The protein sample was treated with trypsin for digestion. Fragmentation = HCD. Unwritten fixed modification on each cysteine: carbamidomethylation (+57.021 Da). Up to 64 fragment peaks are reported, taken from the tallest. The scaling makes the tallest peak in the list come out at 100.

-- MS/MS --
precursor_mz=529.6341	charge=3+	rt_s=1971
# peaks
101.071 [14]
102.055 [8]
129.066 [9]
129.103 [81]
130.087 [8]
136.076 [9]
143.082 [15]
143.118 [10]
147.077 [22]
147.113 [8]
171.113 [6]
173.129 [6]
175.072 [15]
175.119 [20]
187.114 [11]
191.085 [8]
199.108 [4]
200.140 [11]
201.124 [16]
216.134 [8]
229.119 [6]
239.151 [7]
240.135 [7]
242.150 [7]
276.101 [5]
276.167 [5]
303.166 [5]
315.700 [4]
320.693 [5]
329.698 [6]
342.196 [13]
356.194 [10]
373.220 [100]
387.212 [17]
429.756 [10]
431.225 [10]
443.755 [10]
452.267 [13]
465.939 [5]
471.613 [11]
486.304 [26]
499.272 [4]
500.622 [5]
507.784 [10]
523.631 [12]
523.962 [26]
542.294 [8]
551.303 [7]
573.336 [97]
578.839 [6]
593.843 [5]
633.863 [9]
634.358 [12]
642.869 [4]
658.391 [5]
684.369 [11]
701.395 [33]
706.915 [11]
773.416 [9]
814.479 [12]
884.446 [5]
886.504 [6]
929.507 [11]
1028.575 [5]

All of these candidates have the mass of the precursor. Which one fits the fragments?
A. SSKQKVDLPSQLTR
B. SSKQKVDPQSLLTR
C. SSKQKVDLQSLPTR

The answer is C.

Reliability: 0.99
Matched peaks: 101.071 -> immonium Q, 143.082 -> b(3)-H2O(2+), 147.077 -> a(2), 171.113 -> int PT-CO, 173.129 -> int SL-CO, 175.072 -> b(2), 175.119 -> y(1), 187.114 -> y(3)(2+), 199.108 -> int PT, 201.124 -> int SL, 216.134 -> int SK, 229.119 -> int DL, 242.150 -> int LQ, 276.167 -> y(2), 303.166 -> b(3), 320.693 -> b(6)-H2O(2+), 329.698 -> b(6)(2+), 342.196 -> y(6)-H2O(2+), 356.194 -> y(3)-NH3, 373.220 -> y(3), 387.212 -> b(7)(2+), 431.225 -> b(4), 443.755 -> b(8)(2+), 471.613 -> y(12)(3+), 486.304 -> y(4), 499.272 -> b(9)-NH3(2+), 500.622 -> y(13)(3+), 507.784 -> b(9)(2+), 523.631 -> p-H2O(3+), 523.962 -> p-NH3(3+), 542.294 -> b(5)-NH3, 551.303 -> b(10)(2+), 573.336 -> y(5), 578.839 -> y(10)(2+), 633.863 -> y(11)-H2O(2+), 634.358 -> y(11)-NH3(2+), 642.869 -> y(11)(2+), 658.391 -> b(6), 684.369 -> y(6)-NH3, 701.395 -> y(6), 706.915 -> y(12)(2+), 773.416 -> b(7), 814.479 -> y(7), 886.504 -> b(8), 929.507 -> y(8), 1028.575 -> y(9)